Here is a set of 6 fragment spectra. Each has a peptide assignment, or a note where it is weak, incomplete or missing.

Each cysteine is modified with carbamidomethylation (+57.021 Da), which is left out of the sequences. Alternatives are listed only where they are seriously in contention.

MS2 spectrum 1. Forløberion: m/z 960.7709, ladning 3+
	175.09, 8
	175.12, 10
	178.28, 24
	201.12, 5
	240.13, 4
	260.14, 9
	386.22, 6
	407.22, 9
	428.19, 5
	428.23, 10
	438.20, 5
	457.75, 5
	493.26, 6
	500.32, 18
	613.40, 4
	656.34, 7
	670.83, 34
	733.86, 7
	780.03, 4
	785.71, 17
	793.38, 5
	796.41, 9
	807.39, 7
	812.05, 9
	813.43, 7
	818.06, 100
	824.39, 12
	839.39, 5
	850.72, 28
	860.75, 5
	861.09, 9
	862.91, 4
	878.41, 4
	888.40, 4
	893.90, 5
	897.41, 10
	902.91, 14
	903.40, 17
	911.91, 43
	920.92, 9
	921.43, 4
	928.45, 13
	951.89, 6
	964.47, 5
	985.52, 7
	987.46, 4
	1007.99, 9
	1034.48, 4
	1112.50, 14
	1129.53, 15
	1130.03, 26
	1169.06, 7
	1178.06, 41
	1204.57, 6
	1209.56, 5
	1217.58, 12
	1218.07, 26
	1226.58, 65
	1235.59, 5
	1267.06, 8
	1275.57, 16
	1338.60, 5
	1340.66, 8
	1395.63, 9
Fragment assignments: 175.12 y1 | 386.22 y3 | 813.43 y7 | 407.22 y7 2+ | 457.75 y8 2+ | 985.52 y9 | 493.26 y9 2+ | 1340.66 y12 | 670.83 y12 2+ | 1275.57 y24 2+ | 850.72 y24 3+ | 428.23 b4 | 796.41 y7-NH3 | 1226.58 y11-NH3 | 733.86 y14-H3PO4 2+ | 807.39 y15-H3PO4 2+ | 964.47 y18-H3PO4 2+ | 1007.99 y19-H3PO4 2+ | 1112.50 y20-H2O 2+ | 1129.53 y22-H3PO4 2+ | 1178.06 y23-H3PO4 2+ | 1267.06 y24-NH3 2+ | 175.09 a2 | 260.14 int MK | 438.20 int PPGGE | 1130.03 y22-H3PO4 2+ isotope
Assignment: AMKPPGGESSNLFGS(+79.97)PEEATPSSRPNR
Confidence in the match: 98%

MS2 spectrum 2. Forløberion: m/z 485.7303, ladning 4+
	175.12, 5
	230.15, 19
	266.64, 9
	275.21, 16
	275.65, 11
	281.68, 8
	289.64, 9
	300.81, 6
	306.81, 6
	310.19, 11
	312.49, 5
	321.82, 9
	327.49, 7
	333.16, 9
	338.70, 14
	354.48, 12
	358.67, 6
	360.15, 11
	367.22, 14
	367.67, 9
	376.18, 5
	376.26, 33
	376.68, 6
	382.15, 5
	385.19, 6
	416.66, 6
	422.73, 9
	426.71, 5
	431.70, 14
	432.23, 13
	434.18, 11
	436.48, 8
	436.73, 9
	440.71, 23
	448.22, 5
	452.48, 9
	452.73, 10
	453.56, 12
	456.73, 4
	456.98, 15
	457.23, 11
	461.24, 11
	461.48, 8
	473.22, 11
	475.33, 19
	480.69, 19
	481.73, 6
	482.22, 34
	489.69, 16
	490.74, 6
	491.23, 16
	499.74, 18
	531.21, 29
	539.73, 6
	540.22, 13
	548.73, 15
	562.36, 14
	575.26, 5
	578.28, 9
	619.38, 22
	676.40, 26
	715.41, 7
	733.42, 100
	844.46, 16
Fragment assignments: 275.21 y2 | 376.26 y3 | 475.33 y4 | 562.36 y5 | 281.68 y5 2+ | 619.38 y6 | 310.19 y6 2+ | 676.40 y7 | 338.70 y7 2+ | 733.42 y8 | 367.22 y8 2+ | 382.15 b7 2+ | 489.69 b9 2+ | 540.22 b10 2+ | 715.41 y8-H2O | 844.46 y9-NH3 | 422.73 y9-NH3 2+ | 578.28 b6-H3PO4 | 289.64 b6-H3PO4 2+ | 333.16 b7-H3PO4 2+ | 376.68 b8-H3PO4 2+ | 416.66 b8-H2O 2+ | 440.71 b9-H3PO4 2+ | 480.69 b9-H2O 2+ | 491.23 b10-H3PO4 2+ | 531.21 b10-H2O 2+ | 461.24 p-H3PO4 4+ | 230.15 int TK | 461.48 p-H3PO4 4+ isotope
Assignment: GRASS(+79.97)HSSQTQGGGSVTKK
Confidence in the match: 45%
Close rivals: GRAS(+79.97)SHSSQTQGGGSVTKK (prob. 45%); GRASSHS(+79.97)SQTQGGGSVTKK (prob. 10%)
Positional isomers that this scan does not fully resolve.

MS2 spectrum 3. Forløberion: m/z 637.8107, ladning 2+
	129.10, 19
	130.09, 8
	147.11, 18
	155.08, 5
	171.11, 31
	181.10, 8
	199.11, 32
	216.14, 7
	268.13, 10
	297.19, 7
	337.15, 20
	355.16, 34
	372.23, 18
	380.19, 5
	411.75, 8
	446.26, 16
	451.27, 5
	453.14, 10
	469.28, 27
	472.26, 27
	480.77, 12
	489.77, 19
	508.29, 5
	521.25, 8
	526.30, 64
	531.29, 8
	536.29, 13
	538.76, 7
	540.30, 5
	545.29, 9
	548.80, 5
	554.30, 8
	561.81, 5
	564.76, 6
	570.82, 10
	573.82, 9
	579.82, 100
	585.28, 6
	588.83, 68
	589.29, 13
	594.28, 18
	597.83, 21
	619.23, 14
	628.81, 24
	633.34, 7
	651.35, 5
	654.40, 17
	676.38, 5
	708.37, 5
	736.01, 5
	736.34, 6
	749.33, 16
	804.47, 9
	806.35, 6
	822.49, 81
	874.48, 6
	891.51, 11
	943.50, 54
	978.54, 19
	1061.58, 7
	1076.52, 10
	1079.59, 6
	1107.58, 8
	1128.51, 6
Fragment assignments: 147.11 y1 | 372.23 y3 | 469.28 y4 | 526.30 y5 | 654.40 y6 | 822.49 y8 | 411.75 y8 2+ | 1076.52 y10 | 538.76 y10 2+ | 589.29 y11 2+ | 199.11 b2 | 453.14 b4 | 749.33 b7 | 806.35 b8 | 1128.51 b11 | 564.76 b11 2+ | 129.10 y1-H2O | 130.09 y1-NH3 | 451.27 y4-H2O | 891.51 y9-H3PO4 | 446.26 y9-H3PO4 2+ | 978.54 y10-H3PO4 | 489.77 y10-H3PO4 2+ | 1079.59 y11-H3PO4 | 540.30 y11-H3PO4 2+ | 181.10 b2-H2O | 268.13 b3-H2O | 355.16 b4-H3PO4 | 651.35 b7-H3PO4 | 708.37 b8-H3PO4 | 171.11 a2 | 588.83 p-H3PO4 2+ | 628.81 p-H2O 2+ | 155.08 int GP | 297.19 int PAK | 380.19 int GPPQ
Assignment: PTSS(+79.97)PAKGPPQK
Confidence in the match: 98%

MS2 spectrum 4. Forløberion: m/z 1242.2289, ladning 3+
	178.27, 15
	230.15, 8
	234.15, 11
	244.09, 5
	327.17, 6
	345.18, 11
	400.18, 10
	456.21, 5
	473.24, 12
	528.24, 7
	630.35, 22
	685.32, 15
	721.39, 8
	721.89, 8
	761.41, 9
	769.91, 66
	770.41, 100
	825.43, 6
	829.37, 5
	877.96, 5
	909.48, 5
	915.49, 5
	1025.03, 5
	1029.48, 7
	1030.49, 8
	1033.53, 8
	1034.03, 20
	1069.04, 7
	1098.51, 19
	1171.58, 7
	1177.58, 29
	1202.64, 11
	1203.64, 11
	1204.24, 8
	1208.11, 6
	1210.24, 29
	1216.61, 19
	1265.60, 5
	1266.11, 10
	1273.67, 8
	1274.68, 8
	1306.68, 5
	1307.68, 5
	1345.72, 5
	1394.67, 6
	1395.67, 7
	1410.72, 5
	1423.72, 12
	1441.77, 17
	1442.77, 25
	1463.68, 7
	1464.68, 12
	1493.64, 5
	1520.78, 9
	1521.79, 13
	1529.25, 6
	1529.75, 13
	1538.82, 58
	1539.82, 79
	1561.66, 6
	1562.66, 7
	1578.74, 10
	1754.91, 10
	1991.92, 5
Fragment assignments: 234.15 y2 | 630.35 y6 | 915.49 y8 | 1202.64 y11 | 1273.67 y12 | 1441.77 y14 | 721.39 y14 2+ | 1538.82 y15 | 769.91 y15 2+ | 1033.53 y20 2+ | 230.15 b2 | 345.18 b3 | 473.24 b4 | 685.32 b6 | 829.37 b8 | 1029.48 b10 | 1521.79 y15-NH3 | 761.41 y15-NH3 2+ | 825.43 y16-NH3 2+ | 327.17 b3-H2O | 456.21 b4-NH3 | 1098.51 b11-H3PO4 | 1394.67 b14-H3PO4 | 1561.66 b15-H3PO4 | 244.09 int DQ | 400.18 int PSQS | 528.24 int PSQSQ | 721.89 y14 2+ isotope | 770.41 y15 2+ isotope | 1030.49 b10 isotope | 1203.64 y11 isotope | 1274.68 y12 isotope | 1395.67 b14-H3PO4 isotope | 1442.77 y14 isotope | 1539.82 y15 isotope | 1562.66 b15-H3PO4 isotope
Assignment: TKDQPDGSSLS(+79.97)PAQS(+79.97)PSQSQPPAASSLREPGLESK
Confidence in the match: 90%

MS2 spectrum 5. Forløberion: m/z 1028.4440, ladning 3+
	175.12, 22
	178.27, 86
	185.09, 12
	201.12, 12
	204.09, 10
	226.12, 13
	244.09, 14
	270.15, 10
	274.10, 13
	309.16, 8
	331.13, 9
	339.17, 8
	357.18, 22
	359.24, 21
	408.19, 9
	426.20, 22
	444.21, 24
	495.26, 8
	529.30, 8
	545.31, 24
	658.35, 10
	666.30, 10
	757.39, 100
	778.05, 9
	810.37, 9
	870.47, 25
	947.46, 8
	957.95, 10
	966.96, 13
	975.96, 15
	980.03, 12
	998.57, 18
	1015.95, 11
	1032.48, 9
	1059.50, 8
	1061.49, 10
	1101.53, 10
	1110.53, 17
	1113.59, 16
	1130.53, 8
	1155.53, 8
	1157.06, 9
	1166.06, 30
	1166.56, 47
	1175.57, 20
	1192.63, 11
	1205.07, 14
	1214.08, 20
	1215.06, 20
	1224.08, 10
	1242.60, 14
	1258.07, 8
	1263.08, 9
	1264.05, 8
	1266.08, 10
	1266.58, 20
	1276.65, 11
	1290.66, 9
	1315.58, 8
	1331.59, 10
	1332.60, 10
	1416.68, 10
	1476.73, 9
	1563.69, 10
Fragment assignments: 175.12 y1 | 359.24 y3 | 545.31 y5 | 757.39 y7 | 870.47 y8 | 998.57 y9 | 1113.59 y10 | 1276.65 y11 | 1476.73 y13 | 201.12 b2 | 966.96 y18-NH3 2+ | 1059.50 y20-H3PO4 2+ | 270.15 b3-H2O | 357.18 b4-H2O | 444.21 b5-H3PO4 | 226.12 int PGA | 274.10 int SDA
Assignment: LSSSS(+79.97)PGATVS(+79.97)PSSSDAEYDKLPDADLAR
Confidence in the match: 20%
Close rivals: LSS(+79.97)SSPGATVS(+79.97)PSSSDAEYDKLPDADLAR (prob. 10%); LSSSSPGAT(+79.97)VS(+79.97)PSSSDAEYDKLPDADLAR (prob. 10%); LSSS(+79.97)SPGATVS(+79.97)PSSSDAEYDKLPDADLAR (prob. 10%)
Positional isomers that this scan does not fully resolve.

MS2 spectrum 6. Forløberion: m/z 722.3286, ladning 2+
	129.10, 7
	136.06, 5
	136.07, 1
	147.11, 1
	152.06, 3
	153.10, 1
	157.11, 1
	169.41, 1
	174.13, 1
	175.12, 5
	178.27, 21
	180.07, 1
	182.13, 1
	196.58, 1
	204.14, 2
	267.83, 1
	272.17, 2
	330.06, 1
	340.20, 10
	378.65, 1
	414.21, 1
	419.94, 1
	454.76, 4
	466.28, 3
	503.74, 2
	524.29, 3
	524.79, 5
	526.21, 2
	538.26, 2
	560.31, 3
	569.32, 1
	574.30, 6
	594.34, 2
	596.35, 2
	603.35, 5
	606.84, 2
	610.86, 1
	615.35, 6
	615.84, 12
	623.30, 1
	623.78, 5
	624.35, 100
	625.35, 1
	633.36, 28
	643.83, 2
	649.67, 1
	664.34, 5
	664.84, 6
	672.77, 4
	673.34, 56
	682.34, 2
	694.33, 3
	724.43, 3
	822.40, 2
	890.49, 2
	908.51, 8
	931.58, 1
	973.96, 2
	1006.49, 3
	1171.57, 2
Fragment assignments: none
Assignment: not identified

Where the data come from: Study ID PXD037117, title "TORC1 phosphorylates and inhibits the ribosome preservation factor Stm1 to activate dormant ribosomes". Organisms in this study: Saccharomyces cerevisiae and Homo sapiens. The mass spectrometer used for acquisition was Orbitrap Fusion Lumos.